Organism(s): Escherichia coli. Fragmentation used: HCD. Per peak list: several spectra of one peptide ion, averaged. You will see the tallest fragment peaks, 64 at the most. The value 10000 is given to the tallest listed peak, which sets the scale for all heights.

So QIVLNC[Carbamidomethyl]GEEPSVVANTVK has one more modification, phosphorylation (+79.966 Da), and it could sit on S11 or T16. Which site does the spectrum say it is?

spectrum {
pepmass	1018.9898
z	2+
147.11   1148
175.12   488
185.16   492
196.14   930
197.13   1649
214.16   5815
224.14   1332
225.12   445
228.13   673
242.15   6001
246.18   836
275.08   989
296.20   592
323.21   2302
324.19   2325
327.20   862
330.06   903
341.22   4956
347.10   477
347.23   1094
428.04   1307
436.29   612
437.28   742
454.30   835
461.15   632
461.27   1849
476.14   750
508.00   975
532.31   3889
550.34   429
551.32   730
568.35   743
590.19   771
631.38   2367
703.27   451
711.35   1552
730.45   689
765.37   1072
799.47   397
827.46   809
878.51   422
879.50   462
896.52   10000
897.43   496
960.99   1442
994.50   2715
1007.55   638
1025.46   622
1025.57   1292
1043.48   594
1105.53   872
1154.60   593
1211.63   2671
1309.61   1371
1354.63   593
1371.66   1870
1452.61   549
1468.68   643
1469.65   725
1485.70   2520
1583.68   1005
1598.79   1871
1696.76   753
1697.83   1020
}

The modification is assigned to S11: QIVLNC[Carbamidomethyl]GEEPS[Phospho]VVANTVK. S11, not T16, is consistent with y4 at 461.27, y5 at 532.31 and y6 at 631.38.

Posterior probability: 0.99
Fragment annotation: 147.11 [y1]; 214.16 [a2]; 224.14 [b2-H2O]; 225.12 [b2-NH3]; 228.13 [internal LN]; 242.15 [b2]; 246.18 [y2]; 275.08 [internal NC[Carbamidomethyl]]; 323.21 [b3-H2O]; 324.19 [b3-NH3]; 327.20 [internal VLN]; 341.22 [b3]; 347.10 [internal C[Carbamidomethyl]GE]; 347.23 [y3]; 436.29 [b4-H2O]; 437.28 [b4-NH3]; 454.30 [b4]; 461.15 [internal NC[Carbamidomethyl]GE]; 461.27 [y4]; 476.14 [internal C[Carbamidomethyl]GEE]; 532.31 [y5]; 550.34 [b5-H2O]; 551.32 [b5-NH3]; 568.35 [b5]; 631.38 [y6]; 711.35 [b6-NH3]; 730.45 [y7]; 799.47 [y8-H3PO4]; 896.52 [y9-H3PO4]; 994.50 [y9]; 1025.57 [y10-H3PO4]; 1043.48 [b9]; 1105.53 [y10-H2O]; 1154.60 [y11-H3PO4]; 1211.63 [y12-H3PO4]; 1309.61 [y12]; 1371.66 [y13-H3PO4]; 1452.61 [y13-NH3]; 1485.70 [y14-H3PO4]; 1583.68 [y14]; 1598.79 [y15-H3PO4]; 1696.76 [y15]